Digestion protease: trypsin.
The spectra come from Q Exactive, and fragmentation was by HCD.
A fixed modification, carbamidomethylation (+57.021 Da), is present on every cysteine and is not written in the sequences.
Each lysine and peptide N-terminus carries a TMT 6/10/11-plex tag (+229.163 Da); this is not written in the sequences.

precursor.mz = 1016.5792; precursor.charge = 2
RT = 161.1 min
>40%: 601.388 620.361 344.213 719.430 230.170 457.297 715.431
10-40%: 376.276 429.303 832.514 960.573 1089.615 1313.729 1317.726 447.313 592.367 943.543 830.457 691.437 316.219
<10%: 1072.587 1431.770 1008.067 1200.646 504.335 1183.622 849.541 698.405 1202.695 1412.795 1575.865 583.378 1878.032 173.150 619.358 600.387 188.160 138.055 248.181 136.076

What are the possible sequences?
NIYVLQELDNPGAK
Confidence in the match: 99%

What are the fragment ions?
{"601.388": "y4", "620.361": "b3", "344.213": "b1", "719.430": "b4", "230.170": "tag ion", "457.297": "b2", "715.431": "y5", "376.276": "y1", "429.303": "a2", "832.514": "b5", "960.573": "b6", "1089.615": "b7", "1313.729": "y10", "1317.726": "b9", "447.313": "y2", "592.367": "a3", "943.543": "y7", "830.457": "y6", "691.437": "a4", "316.219": "a1", "1072.587": "y8", "1431.770": "b10", "1008.067": "prec-NH3²⁺", "1200.646": "y9", "504.335": "y3", "1183.622": "y9-NH3", "698.405": "y5-NH3", "1202.695": "b8", "1412.795": "y11", "1575.865": "y12", "583.378": "y4-H2O", "136.076": "Imm-Y"}

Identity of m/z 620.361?
The peak at m/z 620.361 comes from b3, that is, the first 3 residues (NIY), charge 1+.

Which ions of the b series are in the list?
b1, b2, b3, b4, b5, b6, b7, b8, b9 and b10.